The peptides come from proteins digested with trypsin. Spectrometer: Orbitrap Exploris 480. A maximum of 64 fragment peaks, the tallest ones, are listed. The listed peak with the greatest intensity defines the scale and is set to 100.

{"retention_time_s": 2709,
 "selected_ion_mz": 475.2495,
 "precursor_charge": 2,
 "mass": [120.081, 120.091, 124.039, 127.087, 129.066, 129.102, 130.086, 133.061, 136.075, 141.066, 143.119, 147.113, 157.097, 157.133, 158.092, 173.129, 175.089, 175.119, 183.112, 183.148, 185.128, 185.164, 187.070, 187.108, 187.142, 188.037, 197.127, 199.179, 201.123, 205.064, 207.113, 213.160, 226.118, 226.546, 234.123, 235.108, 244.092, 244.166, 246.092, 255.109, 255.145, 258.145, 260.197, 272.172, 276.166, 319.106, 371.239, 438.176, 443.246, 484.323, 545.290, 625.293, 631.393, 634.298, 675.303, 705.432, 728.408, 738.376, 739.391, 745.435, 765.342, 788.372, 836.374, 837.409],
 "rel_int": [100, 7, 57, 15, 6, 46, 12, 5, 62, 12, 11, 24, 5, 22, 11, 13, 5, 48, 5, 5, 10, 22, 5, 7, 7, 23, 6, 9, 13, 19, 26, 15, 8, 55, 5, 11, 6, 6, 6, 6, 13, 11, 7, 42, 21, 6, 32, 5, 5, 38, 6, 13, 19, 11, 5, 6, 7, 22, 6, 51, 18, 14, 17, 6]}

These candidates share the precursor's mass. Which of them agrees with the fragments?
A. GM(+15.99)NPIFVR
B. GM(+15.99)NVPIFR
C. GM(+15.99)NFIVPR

Answer: C
Matching b and y ions: 5 for A, 5 for B and 8 for C.

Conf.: almost certain, 99%
Explained peaks:
m/z 175.12: y1+
m/z 272.17: y2+
m/z 371.24: y3+
m/z 484.32: y4+
m/z 631.39: y5+
m/z 745.44: y6+
m/z 205.06: b2+
m/z 319.11: b3+
m/z 158.09: y1-NH3+
m/z 255.15: y2-NH3+
m/z 728.41: y6-NH3+
m/z 141.07: b2-CH4SO+
m/z 255.11: b3-CH4SO+
m/z 120.08: imm. F